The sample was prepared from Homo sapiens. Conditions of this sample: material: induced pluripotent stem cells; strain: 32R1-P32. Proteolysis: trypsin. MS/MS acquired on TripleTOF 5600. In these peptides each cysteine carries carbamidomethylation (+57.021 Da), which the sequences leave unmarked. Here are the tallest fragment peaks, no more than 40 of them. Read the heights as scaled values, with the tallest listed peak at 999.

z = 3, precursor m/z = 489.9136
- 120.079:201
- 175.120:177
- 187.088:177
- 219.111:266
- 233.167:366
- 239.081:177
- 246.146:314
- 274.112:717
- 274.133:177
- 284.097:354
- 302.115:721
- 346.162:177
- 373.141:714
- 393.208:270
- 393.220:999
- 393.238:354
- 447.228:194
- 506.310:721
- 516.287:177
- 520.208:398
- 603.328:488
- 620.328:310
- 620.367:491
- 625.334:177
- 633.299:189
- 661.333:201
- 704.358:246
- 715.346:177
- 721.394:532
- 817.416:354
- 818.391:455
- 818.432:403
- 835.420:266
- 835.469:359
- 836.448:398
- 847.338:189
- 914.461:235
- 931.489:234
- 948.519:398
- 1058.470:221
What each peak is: imm. F at 120.079, y1 at 175.120, a2 at 274.112, b2-H2O at 284.097, b2 at 302.115, b3 at 373.141, y3 at 393.220, y4 at 506.310, b4 at 520.208, y5-NH3 at 603.328, b5 at 633.299, y6-NH3 at 704.358, y6 at 721.394, y7-H2O at 817.416, y8-NH3 at 931.489, y8 at 948.519, b9-NH3 at 1058.470
First choice: DWAFINTNIFAR
Confidence: 0.99
Mods: none
Intensity explained: 55%
Bond coverage: 8 of 11
Protein match: Ribosome biogenesis protein SLX9 homolog (SLX9, Q9NSI2)
Observed mass: 1466.719 Da
Residues the ladder does not order: D1-W2, T7-N8, F10-A11